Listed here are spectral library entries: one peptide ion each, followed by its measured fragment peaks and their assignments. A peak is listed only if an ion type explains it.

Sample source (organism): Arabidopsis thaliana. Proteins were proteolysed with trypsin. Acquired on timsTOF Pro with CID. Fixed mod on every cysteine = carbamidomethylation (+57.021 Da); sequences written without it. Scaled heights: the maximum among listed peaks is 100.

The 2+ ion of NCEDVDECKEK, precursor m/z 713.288
258.0588 → 2 [b2-NH3]; 275.0798 → 3 [b2]; 387.1093 → 2 [b3-NH3]; 404.1331 → 5 [b3]; 405.1134 → 6 [int(CED)]; 519.1577 → 6 [b4];
656.2761 → 7 [y10 2+]; 675.3215 → 1 [y5-H2O]; 693.3350 → 7 [y5]; 808.3630 → 10 [y6]; 907.4289 → 4 [y7]; 1022.4614 → 8 [y8];
1151.4977 → 8 [y9]; 1425.5839 → 100 [prec]
Confidence: 99%

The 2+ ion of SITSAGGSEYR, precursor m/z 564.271
302.1683 → 7 [b3]; 338.1820 → 8 [y2]; 460.2515 → 8 [b5]; 512.2494 → 8 [y10-NH3 2+]; 555.2748 → 6 [prec-H2O 2+]; 611.2812 → 18 [y5];
668.3137 → 90 [y6]; 739.3447 → 45 [y7]; 826.3794 → 51 [y8]; 927.4265 → 100 [y9]
Confidence: 99%

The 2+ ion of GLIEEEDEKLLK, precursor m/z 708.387
284.2005 → 5 [b3]; 373.2850 → 13 [y3]; 413.2423 → 5 [b4]; 486.2660 → 10 [int(DEKL)]; 493.2679 → 9 [y8-H2O 2+]; 501.3834 → 14 [y4];
502.2751 → 5 [y8 2+]; 557.7914 → 15 [y9-H2O 2+]; 623.3444 → 12 [y10 2+]; 630.4273 → 15 [y5]; 745.4628 → 22 [y6]; 874.5029 → 25 [y7];
915.4149 → 5 [b8]; 985.5425 → 4 [y8-H2O]; 1003.5452 → 37 [y8]; 1132.5896 → 49 [y9]; 1245.6742 → 6 [y10]; 1415.7826 → 100 [prec]
Confidence: 99%